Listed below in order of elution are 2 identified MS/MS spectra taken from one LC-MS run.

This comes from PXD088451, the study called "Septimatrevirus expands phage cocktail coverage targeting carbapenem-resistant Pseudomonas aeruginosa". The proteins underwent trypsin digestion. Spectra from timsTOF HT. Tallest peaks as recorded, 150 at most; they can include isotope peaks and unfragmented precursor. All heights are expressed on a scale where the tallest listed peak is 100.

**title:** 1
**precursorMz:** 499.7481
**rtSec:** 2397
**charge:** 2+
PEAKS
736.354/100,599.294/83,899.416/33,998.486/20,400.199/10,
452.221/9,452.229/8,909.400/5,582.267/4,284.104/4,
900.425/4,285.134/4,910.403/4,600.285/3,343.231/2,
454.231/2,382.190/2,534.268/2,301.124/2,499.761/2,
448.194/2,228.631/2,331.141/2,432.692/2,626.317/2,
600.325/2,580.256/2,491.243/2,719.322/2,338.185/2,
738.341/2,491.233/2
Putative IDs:
1. VYHFNYR | firm, 99%
PTMs: none
Elemental formula: C48H63N13O11
Residues whose order the peaks leave open: Y6-R7
Fragment annotation:
736.35 y5
599.29 y4
899.42 y6
998.49 precursor
400.20 b3
452.23 y3
582.27 y4-NH3
900.43 y6+i
285.13 int(HF)
382.19 b3-H2O
719.32 y5-NH3
338.19 y2
491.23 precursor-NH3^2

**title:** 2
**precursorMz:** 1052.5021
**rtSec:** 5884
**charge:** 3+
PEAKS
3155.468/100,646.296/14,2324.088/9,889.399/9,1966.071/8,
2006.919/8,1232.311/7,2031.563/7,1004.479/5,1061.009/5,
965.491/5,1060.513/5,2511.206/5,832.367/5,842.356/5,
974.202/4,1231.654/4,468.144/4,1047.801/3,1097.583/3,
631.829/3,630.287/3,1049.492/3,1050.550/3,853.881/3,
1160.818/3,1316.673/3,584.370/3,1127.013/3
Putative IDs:
1. IAAMEGHWDNSSGEPTPLILFGWPDMQR | good, 90%
PTMs: none
Elemental formula: C141H207N37O42S2
Residues whose order the peaks leave open: I1-T16, P17-L18, P24-R28
Fragment annotation:
3155.47 precursor
646.30 y5
2324.09 b22
889.40 y7
2006.92 b19
1061.01 b20^2+i
1060.51 b20^2
832.37 y6
842.36 b16^2
631.83 y10^2